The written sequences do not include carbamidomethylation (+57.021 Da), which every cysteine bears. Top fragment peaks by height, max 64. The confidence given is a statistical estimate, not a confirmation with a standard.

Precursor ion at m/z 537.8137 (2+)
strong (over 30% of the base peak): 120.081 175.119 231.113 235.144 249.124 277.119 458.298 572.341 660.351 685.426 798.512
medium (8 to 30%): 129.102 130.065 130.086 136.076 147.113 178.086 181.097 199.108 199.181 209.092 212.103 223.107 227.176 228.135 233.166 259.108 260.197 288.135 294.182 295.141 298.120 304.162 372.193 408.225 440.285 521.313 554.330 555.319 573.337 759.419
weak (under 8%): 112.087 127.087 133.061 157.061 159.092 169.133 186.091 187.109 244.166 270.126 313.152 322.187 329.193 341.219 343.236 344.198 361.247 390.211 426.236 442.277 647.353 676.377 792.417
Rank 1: EFIINPTLK
P(correct): 0.50
Runners-up: EFIINPTIK - 0.50
Observed mass: 1073.613 Da
What each peak is, assuming the first: {"a2+": 249.124, "imm(F)": 120.081, "y4+": 458.298, "y6+": 685.426, "y5+": 572.341, "y7+": 798.512, "b2+": 277.119, "int II-CO": 199.181, "y1+": 147.113, "y1-H2O+": 129.102, "b2-H2O+": 259.108, "y2+": 260.197, "int PT-H2O": 181.097, "int NPT-H2O": 295.141, "int IN": 228.135, "b3-H2O+": 372.193, "y5-NH3+": 555.319, "y1-NH3+": 130.086, "int NP": 212.103, "int PT": 199.108, "y4-H2O+": 440.285, "int II": 227.176, "y5-H2O+": 554.330, "y3+": 361.247, "int INPT": 426.236, "int IIN": 341.219, "int NPT": 313.152, "y3-H2O+": 343.236}

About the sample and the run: The sample under study is from Bombyx mori. Recorded for this sample: material: whole animal; time: egg, freshly laid (white); stage: egg. The enzyme used for digestion was trypsin. Instrument = Orbitrap Exploris 480; fragmentation = HCD.